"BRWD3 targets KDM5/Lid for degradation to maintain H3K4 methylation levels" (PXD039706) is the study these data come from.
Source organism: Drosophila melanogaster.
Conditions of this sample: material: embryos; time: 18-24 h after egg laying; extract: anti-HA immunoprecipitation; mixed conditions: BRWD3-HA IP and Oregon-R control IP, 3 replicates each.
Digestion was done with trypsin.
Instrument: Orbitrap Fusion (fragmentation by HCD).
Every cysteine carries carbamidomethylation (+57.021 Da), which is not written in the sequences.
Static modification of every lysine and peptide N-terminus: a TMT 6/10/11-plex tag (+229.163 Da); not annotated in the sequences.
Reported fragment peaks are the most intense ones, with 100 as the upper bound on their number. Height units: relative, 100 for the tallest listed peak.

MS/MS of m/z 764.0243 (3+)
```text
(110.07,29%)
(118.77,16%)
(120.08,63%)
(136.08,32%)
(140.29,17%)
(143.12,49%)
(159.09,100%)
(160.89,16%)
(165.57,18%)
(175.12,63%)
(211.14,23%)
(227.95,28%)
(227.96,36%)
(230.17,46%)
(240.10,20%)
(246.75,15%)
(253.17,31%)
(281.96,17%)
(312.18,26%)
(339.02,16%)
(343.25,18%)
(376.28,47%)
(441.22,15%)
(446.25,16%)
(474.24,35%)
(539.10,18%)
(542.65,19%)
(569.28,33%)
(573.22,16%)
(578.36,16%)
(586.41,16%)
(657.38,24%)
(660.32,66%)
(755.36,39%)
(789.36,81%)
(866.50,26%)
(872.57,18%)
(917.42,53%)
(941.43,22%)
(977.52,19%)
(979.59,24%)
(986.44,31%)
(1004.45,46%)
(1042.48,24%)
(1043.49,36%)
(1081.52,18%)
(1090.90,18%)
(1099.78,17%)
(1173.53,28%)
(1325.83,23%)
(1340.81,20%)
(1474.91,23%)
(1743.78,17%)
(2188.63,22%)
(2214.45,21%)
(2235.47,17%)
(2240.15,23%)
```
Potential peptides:
  DEWEQSIMTWWQEHR	0.99
Mods: only the fixed ones; Error: +1.5 ppm; Backbone bonds with an ion: 13 of 14; Order taken from the database: D1-E2
Explained peaks: immonium W (159.09); b4 (789.36); b3 (660.32); y1 (175.12); b5 (917.42); tag ion (230.17); b6 (1004.45); y5 (755.36); b2 (474.24); y4 (569.28); b6-H2O (986.44); immonium H (110.07); y8 (1173.53); y2 (312.18); y7 (1042.48); y6 (941.43); a2 (446.25); y3 (441.22)